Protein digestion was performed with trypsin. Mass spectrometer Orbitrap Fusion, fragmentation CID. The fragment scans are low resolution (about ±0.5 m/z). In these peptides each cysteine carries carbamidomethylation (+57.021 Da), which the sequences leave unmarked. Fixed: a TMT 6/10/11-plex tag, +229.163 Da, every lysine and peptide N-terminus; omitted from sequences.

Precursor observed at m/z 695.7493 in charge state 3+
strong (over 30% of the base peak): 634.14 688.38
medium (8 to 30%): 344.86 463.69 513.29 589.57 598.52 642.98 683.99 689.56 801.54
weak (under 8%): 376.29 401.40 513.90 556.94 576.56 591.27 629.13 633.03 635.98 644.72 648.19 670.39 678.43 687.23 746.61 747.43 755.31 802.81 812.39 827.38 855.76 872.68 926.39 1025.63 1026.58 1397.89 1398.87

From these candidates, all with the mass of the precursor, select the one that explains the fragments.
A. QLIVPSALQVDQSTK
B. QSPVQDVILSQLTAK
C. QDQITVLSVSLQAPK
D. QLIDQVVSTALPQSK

D fits best. Matched fragment ions of the b and y series: 1 for A, 1 for B, 3 for C and 12 for D.

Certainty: 99%
Annotation: 634.14 -> b10-H2O 2+, 688.38 -> y4, 344.86 -> y4 2+, 689.56 -> y4 isotope, 463.69 -> b6 2+ or y2, 598.52 -> b9-H2O 2+, 513.29 -> b7 2+, 801.54 -> y5, 642.98 -> b10 2+, 802.81 -> b13-H2O 2+, 556.94 -> b8 2+, 376.29 -> y1, 1397.89 -> b11, 401.40 -> y5 2+, 591.27 -> y3, 1025.63 -> b7, 1026.58 -> b7 isotope